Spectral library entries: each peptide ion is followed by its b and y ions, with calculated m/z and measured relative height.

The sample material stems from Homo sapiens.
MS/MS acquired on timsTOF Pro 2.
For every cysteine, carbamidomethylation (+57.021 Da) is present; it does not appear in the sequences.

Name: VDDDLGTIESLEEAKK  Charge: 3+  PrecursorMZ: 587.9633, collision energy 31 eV
302.669   39 [y5 2+]
402.727   41 [y7 2+]
445.157   35 [b4]
467.248   25 [y8 2+]
475.287   58 [y4]
523.790   39 [y9 2+]
574.314   33 [y10 2+]
602.825   51 [y11 2+]
604.330   29 [y5]
615.262   28 [b6]
659.367   52 [y12 2+]
716.310   32 [b7]
716.880   39 [y13 2+]
717.414   6 [y6]
774.394   45 [y14 2+]
804.446   100 [y7]
829.394   23 [b8]
831.907   86 [y15 2+]
933.489   37 [y8]
958.436   15 [b9]
1045.468   15 [b10]
1046.573   25 [y9]
1147.620   27 [y10]
1204.642   26 [y11]
1317.726   22 [y12]

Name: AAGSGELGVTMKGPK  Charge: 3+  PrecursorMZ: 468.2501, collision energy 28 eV
301.187   56 [y3]
465.776   69 [y9 2+]
630.834   100 [y13 2+]
661.370   27 [y6]
666.353   80 [y14 2+]
760.439   45 [y7]
817.460   83 [y8]
843.421   34 [b10]
930.544   72 [y9]
1116.608   38 [y11]

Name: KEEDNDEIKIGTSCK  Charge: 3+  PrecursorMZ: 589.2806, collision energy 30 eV
387.187   35 [b3]
397.215   54 [y7 2+]
453.758   34 [y8 2+]
495.223   38 [y4]
502.214   41 [b4]
518.279   41 [y9 2+]
552.245   100 [y5]
575.792   38 [y10 2+]
607.799   93 [b10 2+]
665.329   86 [y6]
690.327   54 [y12 2+]
730.349   34 [b13 2+]
731.284   36 [b6]
754.849   83 [y13 2+]
793.424   40 [y7]
810.365   51 [b14 2+]
819.370   66 [y14 2+]
860.327   19 [b7]
906.508   51 [y8]
973.411   76 [b8]
1101.506   24 [b9]
1264.620   42 [y11]